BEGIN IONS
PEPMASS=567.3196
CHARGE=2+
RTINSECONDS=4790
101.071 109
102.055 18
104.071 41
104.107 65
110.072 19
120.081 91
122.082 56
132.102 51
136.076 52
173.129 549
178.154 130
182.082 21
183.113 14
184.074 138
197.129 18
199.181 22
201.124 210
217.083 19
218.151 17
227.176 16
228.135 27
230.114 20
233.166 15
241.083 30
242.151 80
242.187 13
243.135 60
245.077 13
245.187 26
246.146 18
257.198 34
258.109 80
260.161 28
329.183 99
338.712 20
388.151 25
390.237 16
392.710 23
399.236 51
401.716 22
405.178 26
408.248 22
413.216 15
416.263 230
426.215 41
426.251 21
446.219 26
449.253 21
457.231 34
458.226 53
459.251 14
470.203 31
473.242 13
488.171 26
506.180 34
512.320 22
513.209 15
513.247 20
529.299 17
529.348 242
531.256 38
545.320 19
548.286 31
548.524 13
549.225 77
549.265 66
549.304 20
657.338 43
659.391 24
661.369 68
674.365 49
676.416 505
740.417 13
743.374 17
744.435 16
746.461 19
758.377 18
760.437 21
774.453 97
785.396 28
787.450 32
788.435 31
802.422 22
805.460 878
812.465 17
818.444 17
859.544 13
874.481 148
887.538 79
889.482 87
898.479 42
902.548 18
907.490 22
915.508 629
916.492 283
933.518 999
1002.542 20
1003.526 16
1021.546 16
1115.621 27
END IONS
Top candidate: SLQEFLRQL (almost certain, 99%)
Mods: none | Formula: C51H84N14O15 | Theoretical neutral mass: 1132.6241 Da | Protein: Nischarin (NISCH, Q9Y2I1) | Position in protein: 830-838 | Taxon: Homo sapiens | Measured neutral mass: 1132.625 Da
Peak identities:
ion	m/z
y1+	132.10
y2+	260.16
y3+	416.26
y4+	529.35
y5+	676.42
y5++	338.71
y6+	805.46
y7+	933.52
b2+	201.12
b3+	329.18
b4+	458.23
b7+	874.48
b8+	1002.54
y2-H2O+	242.15
y2-NH3+	243.14
y3-NH3+	399.24
y4-NH3+	512.32
y5-NH3+	659.39
y6-H2O+	787.45
y6-NH3+	788.44
y7-H2O+	915.51
y7-NH3+	916.49
b2-H2O+	183.11
a2+	173.13
int. QE-CO	230.11
int. QE	258.11
int. QEF	405.18
int. FLRQ	545.32
Imm-Q	101.07
Imm-E	102.06
Imm-F	120.08

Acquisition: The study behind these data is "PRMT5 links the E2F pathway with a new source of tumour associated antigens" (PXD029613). Derived from Homo sapiens. Immunopeptidomics of HLA class I peptides from HCT116 colon cancer cells treated with the PRMT5 inhibitor T1-44 or DMSO vehicle. The aim is to find retained-intron-derived peptides presented on MHC class I after PRMT5 inhibition. Conditions of this sample: strain: HCT116; material: colon cancer cells. Measurement was carried out with no protease digestion. The instrument in this experiment was Orbitrap Fusion Lumos.